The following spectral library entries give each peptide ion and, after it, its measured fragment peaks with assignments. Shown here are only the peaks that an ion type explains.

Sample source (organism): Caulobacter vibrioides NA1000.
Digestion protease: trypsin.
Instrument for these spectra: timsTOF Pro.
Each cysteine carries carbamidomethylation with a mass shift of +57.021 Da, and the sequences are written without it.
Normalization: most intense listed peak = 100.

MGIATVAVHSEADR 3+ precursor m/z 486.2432
361.181 6 y3
483.743 6 y9-NH3++
490.218 6 y4
534.268 8 y10-NH3++
577.254 25 y5
578.296 27 y11++
663.341 18 y13++
714.317 100 y6
813.392 11 y7
884.428 62 y8
983.494 9 y9
1084.536 42 y10
1155.562 58 y11
1325.676 39 y13
Posterior probability: 0.99